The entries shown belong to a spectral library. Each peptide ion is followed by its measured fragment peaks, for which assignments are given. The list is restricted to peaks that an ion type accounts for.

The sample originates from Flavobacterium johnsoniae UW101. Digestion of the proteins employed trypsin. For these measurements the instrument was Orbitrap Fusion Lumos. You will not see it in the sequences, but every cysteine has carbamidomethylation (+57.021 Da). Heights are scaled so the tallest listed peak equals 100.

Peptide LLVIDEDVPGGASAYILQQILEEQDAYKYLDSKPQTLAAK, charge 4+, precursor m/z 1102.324
```
185.164 ... 12 "int(LV-CO)"
199.179 ... 46 "a2"
212.102 ... 18 "int(PGG)"
213.159 ... 11 "int(LV)"
226.118 ... 7 "int(PQ)"
227.174 ... 100 "b2"
229.117 ... 7 "int(ID)"
242.149 ... 11 "int(LQ)"
243.133 ... 5 "int(LE)"
245.076 ... 16 "int(DE)"
257.123 ... 12 "int(QQ)"
283.139 ... 32 "int(PGGA)"
289.186 ... 8 "y3"
322.139 ... 7 "int(SAY)"
326.242 ... 46 "b3"
327.165 ... 9 "int(PQT)"
328.185 ... 18 "int(VID)"
342.091 ... 5 "int(DED-H2O)"
358.159 ... 10 "int(IDE)"
360.102 ... 40 "int(DED)"
370.170 ... 13 "int(PGGAS)"
370.207 ... 16 "int(LQQ)"
402.269 ... 7 "y4"
411.330 ... 5 "a4"
439.326 ... 7 "b4"
441.207 ... 14 "int(PGGASA)"
441.269 ... 8 "int(LVID)"
457.227 ... 8 "int(VIDE)"
459.170 ... 13 "int(DEDV)"
473.185 ... 26 "int(IDED)"
483.290 ... 12 "int(ILQQ)"
503.316 ... 12 "y5"
511.284 ... 9 "int(PQTLA)"
554.351 ... 5 "b5"
582.320 ... 5 "int(PQTLAA)"
710.413 ... 6 "y7-H2O"
728.425 ... 85 "y7"
798.418 ... 22 "b7"
813.441 ... 5 "y14²⁺"
848.965 ... 5 "y15²⁺"
849.460 ... 6 "y15²⁺+i"
856.517 ... 7 "y8"
897.485 ... 24 "b8"
943.550 ... 46 "y9"
1026.517 ... 5 "y18-NH3²⁺"
1035.021 ... 7 "y18²⁺"
1058.574 ... 23 "y10"
1091.040 ... 6 "y19-NH3²⁺"
1099.544 ... 11 "y19²⁺"
1156.083 ... 17 "y20²⁺"
1171.647 ... 26 "y11"
1212.624 ... 10 "y21²⁺"
1267.649 ... 5 "y22-H2O²⁺"
1276.647 ... 7 "y22²⁺"
1316.704 ... 4 "y12-H2O"
1332.174 ... 15 "y23-NH3²⁺"
1334.718 ... 32 "y12"
1337.695 ... 7 "b14"
1340.679 ... 9 "y23²⁺"
1397.224 ... 16 "y24²⁺"
1453.760 ... 11 "y25²⁺"
1462.811 ... 19 "y13"
1535.296 ... 5 "y26²⁺"
1625.875 ... 7 "y14"
1696.899 ... 9 "y15"
1811.928 ... 5 "y16"
```
Posterior probability: 99%

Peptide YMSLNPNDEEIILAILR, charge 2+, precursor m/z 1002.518
```
173.127 ... 9 "int(SL-CO)"
175.118 ... 12 "y1"
184.107 ... 2 "int(NP-CO)"
201.122 ... 7 "int(SL)"
212.102 ... 6 "int(NP)"
219.078 ... 3 "int(MS)"
228.133 ... 2 "int(LN)"
267.114 ... 25 "a2"
288.201 ... 5 "y2"
295.109 ... 14 "b2"
298.210 ... 2 "int(ILA)"
315.164 ... 6 "int(SLN)"
327.128 ... 6 "int(PND)"
364.130 ... 22 "b3-H2O"
382.141 ... 14 "b3"
401.285 ... 7 "y3"
456.170 ... 4 "int(PNDE)"
472.321 ... 11 "y4"
477.214 ... 3 "b4-H2O"
585.211 ... 8 "int(PNDEE)"
585.404 ... 12 "y5"
609.266 ... 2 "b5"
698.294 ... 7 "int(PNDEEI)"
698.394 ... 3 "y12²⁺"
698.488 ... 12 "y6"
811.570 ... 13 "y7"
940.612 ... 14 "y8"
1051.644 ... 5 "y9-H2O"
1069.653 ... 21 "y9"
1184.678 ... 15 "y10"
1281.699 ... 5 "y11-NH3"
1298.721 ... 10 "y11"
1377.761 ... 3 "y12-H2O"
1378.751 ... 8 "y12-NH3"
1395.772 ... 100 "y12"
1491.794 ... 2 "y13-H2O"
1492.793 ... 5 "y13-NH3"
1509.811 ... 16 "y13"
1622.900 ... 3 "y14"
1709.922 ... 4 "y15"
```
Posterior probability: 99%

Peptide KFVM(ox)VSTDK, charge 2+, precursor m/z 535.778
```
120.080 ... 4 "F immonium"
129.101 ... 100 "y1-H2O"
130.085 ... 14 "y1-NH3"
147.112 ... 26 "y1"
187.107 ... 1 "int(VS)"
219.115 ... 1 "int(VM(ox)-CO)"
219.148 ... 4 "int(FV-CO)"
244.128 ... 4 "y2-H2O"
247.110 ... 6 "int(VM(ox))"
247.143 ... 3 "int(FV)"
248.175 ... 3 "a2"
258.159 ... 4 "b2-H2O"
259.143 ... 9 "b2-NH3"
262.138 ... 15 "y2"
276.170 ... 8 "b2"
346.179 ... 3 "b6-NH3²⁺"
347.242 ... 5 "a3"
354.689 ... 1 "b6²⁺"
357.227 ... 5 "b3-H2O"
358.210 ... 2 "b3-NH3"
363.186 ... 10 "y3"
375.237 ... 8 "b3"
394.177 ... 7 "int(FVM(ox))"
432.208 ... 2 "y4-H2O"
450.217 ... 20 "y4"
458.274 ... 6 "b4-CH4SO"
471.730 ... 2 "y8²⁺"
493.245 ... 2 "int(FVM(ox)V)"
503.780 ... 37 "precursor-CH4SO²⁺"
505.246 ... 3 "b4-NH3"
522.273 ... 3 "b4"
526.774 ... 7 "precursor-H2O²⁺"
527.266 ... 25 "precursor-NH3²⁺"
549.285 ... 15 "y5"
557.342 ... 4 "b5-CH4SO"
593.346 ... 3 "a5"
621.341 ... 5 "b5"
632.323 ... 17 "y6-CH4SO"
678.311 ... 2 "y6-H2O"
696.320 ... 19 "y6"
708.372 ... 3 "b6"
731.389 ... 37 "y7-CH4SO"
745.423 ... 2 "b7-CH4SO"
777.375 ... 2 "y7-H2O"
795.388 ... 43 "y7"
809.416 ... 3 "b7"
860.446 ... 11 "b8-CH4SO"
878.457 ... 52 "y8-CH4SO"
906.437 ... 3 "b8-H2O"
924.444 ... 17 "b8"
942.455 ... 49 "y8"
```
Posterior probability: 99%